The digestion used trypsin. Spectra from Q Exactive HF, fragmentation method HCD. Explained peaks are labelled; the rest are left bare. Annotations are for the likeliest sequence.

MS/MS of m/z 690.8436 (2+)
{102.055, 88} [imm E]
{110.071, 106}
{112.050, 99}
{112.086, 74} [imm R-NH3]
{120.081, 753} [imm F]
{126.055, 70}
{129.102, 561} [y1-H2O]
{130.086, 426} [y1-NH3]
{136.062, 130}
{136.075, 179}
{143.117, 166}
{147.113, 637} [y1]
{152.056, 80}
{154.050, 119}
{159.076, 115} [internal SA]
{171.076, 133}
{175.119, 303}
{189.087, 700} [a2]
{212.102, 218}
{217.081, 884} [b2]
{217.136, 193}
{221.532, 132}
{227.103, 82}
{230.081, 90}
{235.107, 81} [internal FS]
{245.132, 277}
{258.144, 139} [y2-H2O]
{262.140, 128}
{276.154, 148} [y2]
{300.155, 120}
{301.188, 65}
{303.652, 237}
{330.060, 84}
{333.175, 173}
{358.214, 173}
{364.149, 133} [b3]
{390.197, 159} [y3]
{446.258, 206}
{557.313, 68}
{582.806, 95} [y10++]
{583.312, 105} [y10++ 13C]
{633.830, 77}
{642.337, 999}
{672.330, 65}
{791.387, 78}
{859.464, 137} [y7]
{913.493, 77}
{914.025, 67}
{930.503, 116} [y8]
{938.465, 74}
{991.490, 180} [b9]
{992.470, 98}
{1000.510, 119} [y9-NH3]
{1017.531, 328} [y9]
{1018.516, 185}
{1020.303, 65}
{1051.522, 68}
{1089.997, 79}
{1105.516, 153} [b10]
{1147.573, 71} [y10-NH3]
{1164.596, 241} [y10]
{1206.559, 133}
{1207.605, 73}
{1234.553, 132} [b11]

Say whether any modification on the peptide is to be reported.
Modifications to report: none.

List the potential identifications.
1. SEFSALRAENEK (0.90)

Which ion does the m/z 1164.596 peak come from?
m/z 1164.596: y10, the last 10 residues (FSALRAENEK), charge 1+.